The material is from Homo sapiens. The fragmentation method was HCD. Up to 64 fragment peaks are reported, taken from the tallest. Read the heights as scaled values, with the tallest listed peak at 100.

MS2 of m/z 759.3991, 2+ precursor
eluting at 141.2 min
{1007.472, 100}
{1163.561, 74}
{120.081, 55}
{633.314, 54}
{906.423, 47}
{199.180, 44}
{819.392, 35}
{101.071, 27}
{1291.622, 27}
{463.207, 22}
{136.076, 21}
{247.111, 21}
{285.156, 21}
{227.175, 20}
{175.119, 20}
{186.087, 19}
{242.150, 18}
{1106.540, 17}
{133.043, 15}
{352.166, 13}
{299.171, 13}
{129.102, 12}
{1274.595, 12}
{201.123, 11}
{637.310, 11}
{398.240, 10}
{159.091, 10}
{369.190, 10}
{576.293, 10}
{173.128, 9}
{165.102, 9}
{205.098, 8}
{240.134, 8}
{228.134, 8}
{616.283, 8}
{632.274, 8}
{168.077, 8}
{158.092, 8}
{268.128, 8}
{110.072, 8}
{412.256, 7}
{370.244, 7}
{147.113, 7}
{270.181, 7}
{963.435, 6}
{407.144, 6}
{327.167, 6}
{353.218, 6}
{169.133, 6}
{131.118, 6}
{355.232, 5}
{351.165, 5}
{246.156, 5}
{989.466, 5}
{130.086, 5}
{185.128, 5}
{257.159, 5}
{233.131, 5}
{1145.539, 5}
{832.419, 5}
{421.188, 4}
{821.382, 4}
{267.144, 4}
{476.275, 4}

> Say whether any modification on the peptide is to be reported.
Yes. To report: carbamidomethylation on C12.

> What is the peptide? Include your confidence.
ILQGVTSWGLGC[Carbamidomethyl]AR
Reliability: 99%
Could also be: none

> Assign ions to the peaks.
imm. Q (101.07), imm. C(cam) (133.04), y1-NH3 (158.09), imm. W (159.09), VT-CO internal (173.13), y1 (175.12), QG internal (186.09), a2 (199.18), VT internal (201.12), b2 (227.18), GLG internal (228.13), LQ internal (242.15), y2 (246.16), QGV internal (285.16), LQG internal (299.17), b3 (355.23), LQGV internal (398.24), b4 (412.26), y4 (463.21), y5 (576.29), y6-NH3 (616.28), y6 (633.31), y12-H2O++ (637.31), y7 (819.39), y8 (906.42), y9-H2O (989.47), y9 (1007.47), y10 (1106.54), y11 (1163.56), y12-NH3 (1274.60), y12 (1291.62)

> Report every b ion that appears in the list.
b2, b3 and b4.

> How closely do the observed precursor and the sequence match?
The calculated value is m/z 759.3983, and the resulting error is +1.1 ppm.

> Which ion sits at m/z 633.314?
m/z: 633.314 | Ion: y6 | Description: the last 6 residues (GLGCAR), charge 1+

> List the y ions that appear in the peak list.
y1, y2, y4, y5, y6, y7, y8, y9, y10, y11 and y12.